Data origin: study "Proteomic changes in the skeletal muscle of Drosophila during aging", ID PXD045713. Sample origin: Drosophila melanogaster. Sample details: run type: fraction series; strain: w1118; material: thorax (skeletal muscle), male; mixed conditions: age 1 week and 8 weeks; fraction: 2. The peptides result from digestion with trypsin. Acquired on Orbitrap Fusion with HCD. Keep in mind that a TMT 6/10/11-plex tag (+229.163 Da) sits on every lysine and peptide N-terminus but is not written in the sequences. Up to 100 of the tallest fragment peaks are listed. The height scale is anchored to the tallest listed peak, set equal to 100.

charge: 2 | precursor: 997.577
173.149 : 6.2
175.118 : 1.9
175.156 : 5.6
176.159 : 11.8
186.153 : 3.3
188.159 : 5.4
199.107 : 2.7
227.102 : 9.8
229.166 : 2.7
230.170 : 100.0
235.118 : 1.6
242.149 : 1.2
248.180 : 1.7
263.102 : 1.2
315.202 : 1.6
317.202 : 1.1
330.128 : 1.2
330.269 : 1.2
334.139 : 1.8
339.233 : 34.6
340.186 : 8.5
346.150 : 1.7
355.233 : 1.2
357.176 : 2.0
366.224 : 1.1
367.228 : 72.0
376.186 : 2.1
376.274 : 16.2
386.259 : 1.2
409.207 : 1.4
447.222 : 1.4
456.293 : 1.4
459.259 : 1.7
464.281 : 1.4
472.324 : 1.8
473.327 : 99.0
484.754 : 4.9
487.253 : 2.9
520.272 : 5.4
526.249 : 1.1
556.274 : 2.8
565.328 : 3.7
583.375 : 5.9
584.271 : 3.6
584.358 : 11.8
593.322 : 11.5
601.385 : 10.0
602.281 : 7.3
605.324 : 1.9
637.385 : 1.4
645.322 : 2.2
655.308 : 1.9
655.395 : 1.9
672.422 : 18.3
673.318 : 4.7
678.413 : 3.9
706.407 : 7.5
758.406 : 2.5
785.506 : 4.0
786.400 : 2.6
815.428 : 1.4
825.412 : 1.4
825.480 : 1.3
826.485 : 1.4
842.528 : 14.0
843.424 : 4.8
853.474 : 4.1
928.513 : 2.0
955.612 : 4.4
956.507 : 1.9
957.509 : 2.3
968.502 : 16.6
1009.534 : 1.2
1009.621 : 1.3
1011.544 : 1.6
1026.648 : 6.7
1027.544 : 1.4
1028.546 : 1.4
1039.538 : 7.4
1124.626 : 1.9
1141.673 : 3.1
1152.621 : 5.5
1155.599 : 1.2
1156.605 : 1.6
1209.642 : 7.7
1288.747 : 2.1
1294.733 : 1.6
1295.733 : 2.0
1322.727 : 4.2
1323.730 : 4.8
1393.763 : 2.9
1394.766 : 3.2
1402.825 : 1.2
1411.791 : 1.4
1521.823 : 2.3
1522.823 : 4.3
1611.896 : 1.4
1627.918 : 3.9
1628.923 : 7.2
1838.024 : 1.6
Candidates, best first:
1. HPELFDALGIAQPK (0.99)
Modified residues: only the fixed ones
Chemical formula: C87[13C]8H150N20[15N]2O24
Protein: 26S proteasome regulatory subunit 8 (Rpt6, O18413)
Position in protein: 170-183
Neutral mass: 1993.139 Da
Order taken from the database: none
Assignments: y1 +K (376.274), y2 +P (473.327), y3 +Q (601.385), y4 +A (672.422), y5 +I (785.506), y6 +G (842.528), y7 +L (955.612), y8 +A (1026.648), y9 +D (1141.673), y10 +F (1288.747), y13 +PEL (1627.918), b1 +H (367.228), b2 +P (464.281), b3 +E (593.322), b4 +L (706.407), b5 +F (853.474), b6 +D (968.502), b7 +A (1039.538), b7^2+ (520.272), b8 +L (1152.621), b9 +G (1209.642), b9^2+ (605.324), b10 +I (1322.727), b11 +A (1393.763), b12 +Q (1521.823), y3-18 (583.375), y3-17 (584.358), y4-17 (655.395), y8-17 (1009.621), a1 (339.233), a3 (565.328), a4 (678.413), a5 (825.480), a7 (1011.544), a8 (1124.626), a10 (1294.733), int. PE-28 (199.107), int. PE (227.102), int. ALG (242.149), int. FD (263.102), int. FDA (334.139), int. PEL (340.186), int. ALGI (355.233), int. DALG (357.176), int. LFD (376.186), int. LFDA (447.222), int. PELF (487.253), int. PELFD (602.281), int. PELFDA (673.318), whole tag (230.170), a10 isotope (1295.733), b10 isotope (1323.730), b11 isotope (1394.766), y13 isotope (1628.923)